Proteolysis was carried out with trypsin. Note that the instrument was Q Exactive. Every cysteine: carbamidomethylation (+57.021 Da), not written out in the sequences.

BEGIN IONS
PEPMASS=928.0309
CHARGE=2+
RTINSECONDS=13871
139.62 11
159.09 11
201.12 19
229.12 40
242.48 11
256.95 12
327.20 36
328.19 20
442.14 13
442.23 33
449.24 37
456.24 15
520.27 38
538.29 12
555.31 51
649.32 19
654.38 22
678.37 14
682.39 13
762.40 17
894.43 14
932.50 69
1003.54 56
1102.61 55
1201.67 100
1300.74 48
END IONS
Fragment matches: [(449.24, "y_4"), (520.27, "y_5"), (649.32, "y_6"), (762.40, "y_7"), (932.50, "y_9"), (1003.54, "y_10"), (1102.61, "y_11"), (1201.67, "y_12"), (1300.74, "y_13"), (229.12, "b_2"), (328.19, "b_3"), (442.23, "b_4"), (555.31, "b_5"), (654.38, "b_6"), (538.29, "b_5-NH3"), (201.12, "a_2"), (327.20, "LVN internal")]
Assignment: DLVNLVVVAGLLEASQSK, probability 99%
Chemical formula: C82H143N21O27
Calculated mass: 1854.0462 Da
Error: +0.5 ppm
Share of listed intensity explained: 86%
Cleavages seen: 12 of 17
Protein: Sucrose synthase (SHCRBa_119_B13_R_140, A0A059Q181)
Measured neutral mass: 1854.047 Da
Residues the ladder does not order: D1-L2, G10-L11, S15-K18